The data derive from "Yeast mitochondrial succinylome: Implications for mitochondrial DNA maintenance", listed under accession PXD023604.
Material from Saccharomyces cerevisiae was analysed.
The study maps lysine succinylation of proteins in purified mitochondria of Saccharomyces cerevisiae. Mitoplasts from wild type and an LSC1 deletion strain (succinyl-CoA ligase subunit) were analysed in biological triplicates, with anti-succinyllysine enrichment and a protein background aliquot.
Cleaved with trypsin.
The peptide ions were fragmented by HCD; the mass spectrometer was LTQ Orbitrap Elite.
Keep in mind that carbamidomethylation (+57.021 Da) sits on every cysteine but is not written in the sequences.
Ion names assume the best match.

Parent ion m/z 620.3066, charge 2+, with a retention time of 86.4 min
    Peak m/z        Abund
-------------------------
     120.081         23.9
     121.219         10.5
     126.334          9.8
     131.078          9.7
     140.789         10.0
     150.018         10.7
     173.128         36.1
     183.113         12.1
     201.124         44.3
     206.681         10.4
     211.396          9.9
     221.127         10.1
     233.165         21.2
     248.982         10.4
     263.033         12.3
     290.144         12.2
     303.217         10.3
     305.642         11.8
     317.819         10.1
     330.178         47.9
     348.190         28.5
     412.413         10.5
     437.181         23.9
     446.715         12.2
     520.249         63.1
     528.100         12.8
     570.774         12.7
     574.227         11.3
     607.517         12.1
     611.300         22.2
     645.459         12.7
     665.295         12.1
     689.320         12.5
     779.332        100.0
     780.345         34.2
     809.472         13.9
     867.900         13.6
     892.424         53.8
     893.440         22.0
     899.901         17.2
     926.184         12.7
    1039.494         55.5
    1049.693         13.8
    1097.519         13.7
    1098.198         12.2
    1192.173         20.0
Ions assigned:
| m/z | ion |
|---|---|
| 779.332 | y5+ |
| 520.249 | y7++ |
| 1039.494 | y7+ |
| 892.424 | y6+ |
| 330.178 | b3-H2O+ |
| 201.124 | b2+ |
| 173.128 | a2+ |
| 348.190 | b3+ |
| 120.081 | immonium F |
| 437.181 | y3+ |
| 611.300 | precursor-H2O++ |
| 570.774 | y8++ |
| 290.144 | y2+ |
| 446.715 | y6++ |
| 183.113 | b2-H2O+ |
| 665.295 | y4+ |
Suggested sequence: VTFINK[+100.0160]M[+15.9949]DR
Estimated probability: 0.99
Molecular formula: C53H86N14O18S
Monoisotopic mass: 1238.5965 Da
Precursor mass error: +1.7 ppm
Intensity explained: 58%
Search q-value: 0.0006
Order not fixed by the main ion series: D8-R9